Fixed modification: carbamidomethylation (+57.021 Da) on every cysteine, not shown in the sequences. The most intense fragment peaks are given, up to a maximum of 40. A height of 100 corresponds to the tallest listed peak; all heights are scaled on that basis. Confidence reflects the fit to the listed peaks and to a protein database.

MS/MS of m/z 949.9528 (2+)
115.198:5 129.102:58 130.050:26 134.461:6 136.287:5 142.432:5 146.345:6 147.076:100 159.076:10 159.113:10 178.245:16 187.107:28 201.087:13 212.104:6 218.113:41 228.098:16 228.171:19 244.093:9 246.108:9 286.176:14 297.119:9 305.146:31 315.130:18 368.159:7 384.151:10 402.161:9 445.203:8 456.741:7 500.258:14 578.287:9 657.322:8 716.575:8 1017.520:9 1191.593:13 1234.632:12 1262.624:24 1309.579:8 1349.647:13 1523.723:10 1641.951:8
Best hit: SVVKPSGTSSSSSASSSASAQ
Conf.: 99%
Alternative assignments: n/a
Elemental formula: C74H127N23O35 | Mass error: +2.4 ppm | Intensity explained: 67% | Neutral mass: 1897.891 Da | Stretches of unproven order: S1-V2, K4-S11
Identified fragments:
- 130.05: y(1)-NH3
- 147.08: y(1)
- 159.08: internal-GT
- 159.11: a(2)
- 187.11: b(2)
- 201.09: y(2)-NH3
- 218.11: y(2)
- 228.10: internal-SGT-H2O
- 228.17: internal-VK
- 246.11: internal-SGT
- 286.18: b(3)
- 305.15: y(3)
- 445.20: y(5)-H2O
- 456.74: b(10)-H2O²⁺
- 500.26: b(11)-H2O²⁺
- 1017.52: b(11)
- 1191.59: b(13)
- 1234.63: a(14)
- 1262.62: b(14)
- 1349.65: b(15)
- 1523.72: b(17)

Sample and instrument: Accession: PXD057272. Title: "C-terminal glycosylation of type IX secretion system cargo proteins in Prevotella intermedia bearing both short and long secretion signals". The sample material stems from Prevotella intermedia ATCC 25611 = DSM 20706. Peptides were produced with trypsin as the protease. MS instrument: Orbitrap Fusion Lumos.